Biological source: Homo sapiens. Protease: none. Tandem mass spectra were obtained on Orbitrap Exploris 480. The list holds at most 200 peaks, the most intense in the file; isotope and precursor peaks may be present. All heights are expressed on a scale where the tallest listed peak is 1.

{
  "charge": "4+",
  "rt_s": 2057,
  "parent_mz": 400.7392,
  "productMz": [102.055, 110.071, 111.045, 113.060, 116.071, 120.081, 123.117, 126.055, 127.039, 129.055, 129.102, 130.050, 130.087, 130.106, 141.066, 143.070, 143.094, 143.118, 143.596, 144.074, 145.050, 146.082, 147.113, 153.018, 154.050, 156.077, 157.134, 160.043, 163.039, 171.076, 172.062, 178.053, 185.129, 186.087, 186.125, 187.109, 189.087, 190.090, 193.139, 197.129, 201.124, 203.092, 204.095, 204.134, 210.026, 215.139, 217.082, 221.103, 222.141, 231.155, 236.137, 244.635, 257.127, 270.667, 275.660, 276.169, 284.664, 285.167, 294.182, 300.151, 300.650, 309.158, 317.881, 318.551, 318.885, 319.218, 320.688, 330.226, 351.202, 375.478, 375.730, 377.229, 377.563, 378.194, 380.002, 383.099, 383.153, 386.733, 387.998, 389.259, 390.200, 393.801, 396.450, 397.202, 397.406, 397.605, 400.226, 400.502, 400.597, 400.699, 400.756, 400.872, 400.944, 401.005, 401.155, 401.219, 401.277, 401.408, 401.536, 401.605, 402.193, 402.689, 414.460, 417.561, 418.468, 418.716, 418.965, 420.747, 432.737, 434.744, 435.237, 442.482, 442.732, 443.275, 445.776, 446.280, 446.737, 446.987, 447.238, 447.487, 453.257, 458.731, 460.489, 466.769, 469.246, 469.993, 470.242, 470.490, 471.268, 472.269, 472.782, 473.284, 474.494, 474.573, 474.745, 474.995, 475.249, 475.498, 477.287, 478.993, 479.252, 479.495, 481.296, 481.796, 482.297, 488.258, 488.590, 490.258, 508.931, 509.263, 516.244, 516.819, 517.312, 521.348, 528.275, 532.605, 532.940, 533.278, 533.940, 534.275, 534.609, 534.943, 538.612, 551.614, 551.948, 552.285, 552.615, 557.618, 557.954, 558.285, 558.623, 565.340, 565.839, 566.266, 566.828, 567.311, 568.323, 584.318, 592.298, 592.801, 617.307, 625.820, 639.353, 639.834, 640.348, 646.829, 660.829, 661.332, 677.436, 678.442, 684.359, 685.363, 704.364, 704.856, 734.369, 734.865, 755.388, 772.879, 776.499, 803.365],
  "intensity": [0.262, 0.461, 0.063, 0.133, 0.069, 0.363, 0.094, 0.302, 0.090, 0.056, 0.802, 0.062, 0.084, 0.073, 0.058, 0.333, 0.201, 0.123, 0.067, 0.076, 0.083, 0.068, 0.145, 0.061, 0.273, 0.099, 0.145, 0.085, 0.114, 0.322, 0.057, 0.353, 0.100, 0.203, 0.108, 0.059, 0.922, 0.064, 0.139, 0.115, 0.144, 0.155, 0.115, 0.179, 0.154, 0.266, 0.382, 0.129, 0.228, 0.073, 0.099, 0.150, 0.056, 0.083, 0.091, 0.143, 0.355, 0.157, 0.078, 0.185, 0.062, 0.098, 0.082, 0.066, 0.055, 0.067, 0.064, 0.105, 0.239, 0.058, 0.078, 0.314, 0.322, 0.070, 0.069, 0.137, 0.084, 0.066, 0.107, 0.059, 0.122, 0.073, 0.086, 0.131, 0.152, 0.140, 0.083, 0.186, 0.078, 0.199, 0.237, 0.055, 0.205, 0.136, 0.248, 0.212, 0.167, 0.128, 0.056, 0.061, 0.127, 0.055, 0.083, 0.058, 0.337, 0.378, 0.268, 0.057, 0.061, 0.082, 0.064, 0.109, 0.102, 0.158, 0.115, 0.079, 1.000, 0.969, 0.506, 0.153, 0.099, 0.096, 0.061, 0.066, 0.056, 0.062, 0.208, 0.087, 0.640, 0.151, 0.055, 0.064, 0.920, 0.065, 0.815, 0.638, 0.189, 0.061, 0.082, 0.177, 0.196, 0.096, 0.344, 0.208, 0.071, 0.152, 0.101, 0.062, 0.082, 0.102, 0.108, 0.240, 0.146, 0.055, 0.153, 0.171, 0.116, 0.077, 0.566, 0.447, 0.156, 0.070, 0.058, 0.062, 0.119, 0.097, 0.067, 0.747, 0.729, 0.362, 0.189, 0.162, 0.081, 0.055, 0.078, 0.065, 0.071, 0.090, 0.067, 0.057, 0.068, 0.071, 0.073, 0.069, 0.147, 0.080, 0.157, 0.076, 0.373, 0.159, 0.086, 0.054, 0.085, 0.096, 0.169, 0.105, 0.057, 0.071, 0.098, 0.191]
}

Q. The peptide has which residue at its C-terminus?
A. It is lysine (K).

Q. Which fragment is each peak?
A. y1 (147.113), y2 (294.182), y3²⁺ (197.129), y4 (521.348), y6 (677.436), y7 (776.499), y8²⁺ (445.776), y9²⁺ (481.296), y10²⁺ (516.819), y11²⁺ (565.340), y11³⁺ (377.229), b5 (471.268), b5²⁺ (236.137), b6 (568.323), b6²⁺ (284.664), b7 (639.353), y1-H2O (129.102), y1-NH3 (130.087), y2-H2O (276.169), y9-NH3²⁺ (472.782), b5-H2O (453.257), b6-H2O²⁺ (275.660), a2 (143.118), a5 (443.275), immonium F (120.081), y1-H2O M+1 (130.106), b6²⁺ M+1 (285.167), y11³⁺ M+1 (377.563), y8²⁺ M+1 (446.280), b5 M+1 (472.269), y9-NH3²⁺ M+1 (473.284), y9²⁺ M+1 (481.796), y9²⁺ M+2 (482.297), y11²⁺ M+1 (565.839), y6 M+1 (678.442)

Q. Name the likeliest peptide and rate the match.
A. AVRGSPAANVGVKVFK 0.99

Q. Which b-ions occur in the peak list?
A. b5, b6 and b7.

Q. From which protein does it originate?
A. Transthyretin (TTR, O46375, Bos taurus), residues 39 to 54.

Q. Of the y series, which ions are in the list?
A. y1, y2, y3, y4, y6, y7, y8, y9, y10 and y11.